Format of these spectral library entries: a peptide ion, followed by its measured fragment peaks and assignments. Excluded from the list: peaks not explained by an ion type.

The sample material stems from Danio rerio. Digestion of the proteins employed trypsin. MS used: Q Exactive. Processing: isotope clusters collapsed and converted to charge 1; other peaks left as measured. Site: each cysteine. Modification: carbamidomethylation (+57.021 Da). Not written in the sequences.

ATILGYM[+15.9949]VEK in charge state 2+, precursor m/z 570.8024
102.055 : 33 [imm(E)]
129.103 : 138 [y1-18]
130.087 : 66 [y1-17]
136.076 : 193 [imm(Y)]
145.097 : 203 [a2]
147.113 : 147 [y1]
155.082 : 185 [b2-18]
173.092 : 371 [b2]
187.144 : 172 [internal TI-28]
197.129 : 28 [internal TI-18]
199.181 : 262 [internal IL-28]
215.140 : 121 [internal TI]
221.092 : 32 [internal GY]
227.175 : 72 [internal IL]
247.110 : 36 [internal M[+15.9949]V]
258.145 : 51 [y2-18]
268.165 : 980 [b3-18]
276.155 : 94 [y2]
286.176 : 143 [b3]
334.177 : 29 [internal LGY]
368.126 : 181 [internal GYM[+15.9949]]
375.221 : 113 [y3]
428.220 : 32 [y7^2]
458.258 : 45 [y4-64]
467.196 : 65 [internal GYM[+15.9949]V]
481.211 : 33 [internal LGYM[+15.9949]]
522.259 : 56 [y4]
621.323 : 67 [y5-64]
678.345 : 624 [y6-64]
685.318 : 113 [y5]
742.343 : 1000 [y6]
791.430 : 506 [y7-64]
855.426 : 756 [y7]
904.509 : 130 [y8-64]
968.504 : 181 [y8]
Estimated confidence: almost certain, 99%

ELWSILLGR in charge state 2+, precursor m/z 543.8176
102.055 : 57 [a1]
158.092 : 30 [y1-17]
159.092 : 1000 [imm(W)]
171.112 : 19 [internal LG]
173.128 : 48 [internal SI-28]
175.119 : 140 [y1]
199.180 : 48 [internal IL-28]
201.123 : 66 [internal SI]
215.116 : 35 [y2-17]
215.139 : 539 [a2]
225.123 : 69 [b2-18]
227.175 : 26 [internal IL]
232.140 : 211 [y2]
243.133 : 129 [b2]
246.124 : 41 [internal WS-28]
256.107 : 31 [internal WS-18]
274.118 : 64 [internal WS]
300.170 : 22 [internal LW]
314.207 : 39 [internal SIL]
328.196 : 38 [y3-17]
345.224 : 263 [y3]
411.201 : 86 [b3-18]
429.211 : 13 [b3]
441.282 : 32 [y4-17]
458.308 : 576 [y4]
498.234 : 59 [b4-18]
571.392 : 338 [y5]
640.417 : 18 [y6-18]
658.423 : 880 [y6]
826.486 : 21 [y7-18]
827.476 : 94 [y7-17]
844.503 : 691 [y7]
Estimated confidence: almost certain, 99%

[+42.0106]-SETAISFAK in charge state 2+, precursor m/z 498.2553
102.055 : 896 [a1]
120.081 : 213 [imm(F)]
129.103 : 207 [y1-18]
130.050 : 454 [b1]
130.086 : 144 [y1-17]
145.097 : 93 [internal TA-28]
147.113 : 398 [y1]
173.092 : 114 [internal TA]
200.139 : 55 [y2-18]
201.123 : 81 [y2-17]
207.113 : 486 [internal SF-28]
218.150 : 420 [y2]
231.098 : 35 [a2]
235.108 : 197 [internal SF]
241.082 : 406 [b2-18]
259.092 : 148 [b2]
306.144 : 89 [internal SFA]
342.129 : 567 [b3-18]
348.193 : 40 [y3-17]
360.139 : 98 [b3]
365.218 : 256 [y3]
413.165 : 297 [b4-18]
452.250 : 1000 [y4]
547.320 : 39 [y5-18]
565.334 : 686 [y5]
636.370 : 569 [y6]
737.419 : 525 [y7]
848.452 : 57 [y8-18]
Estimated confidence: almost certain, 99%